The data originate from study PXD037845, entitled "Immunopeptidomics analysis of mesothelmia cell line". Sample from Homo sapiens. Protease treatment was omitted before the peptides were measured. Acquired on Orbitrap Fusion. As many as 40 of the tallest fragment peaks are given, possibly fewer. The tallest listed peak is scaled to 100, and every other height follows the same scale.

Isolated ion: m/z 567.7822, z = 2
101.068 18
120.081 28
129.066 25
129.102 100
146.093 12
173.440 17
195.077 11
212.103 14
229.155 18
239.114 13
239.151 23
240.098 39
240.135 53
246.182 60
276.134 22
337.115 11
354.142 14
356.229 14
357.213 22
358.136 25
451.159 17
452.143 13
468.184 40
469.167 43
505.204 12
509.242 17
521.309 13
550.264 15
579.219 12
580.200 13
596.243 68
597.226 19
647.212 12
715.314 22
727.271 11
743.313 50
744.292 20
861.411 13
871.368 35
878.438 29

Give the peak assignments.
  246.182 y2 +KV
  521.309 y4 +FQ
  878.438 y7 +NDQ
  509.242 b8^2+
  229.155 y2-NH3
  356.229 y3-H2O
  357.213 y3-NH3
  861.411 y7-NH3
  239.114 b2-H2O
  240.098 b2-NH3
  354.142 b3-NH3
  468.184 b4-H2O
  469.167 b4-NH3
  596.243 b5-H2O
  597.226 b5-NH3
  743.313 b6-H2O
  744.292 b6-NH3
  871.368 b7-H2O
  276.134 int QF
  358.136 int QND
  505.204 int NDQF
  120.081 Imm-F

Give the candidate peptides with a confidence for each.
QQNDQFQKV
Confidence in the match: 99%
Runners-up: none in contention

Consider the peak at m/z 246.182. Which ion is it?
m/z 246.182 = y2; the last 2 residues (KV), charge 1+.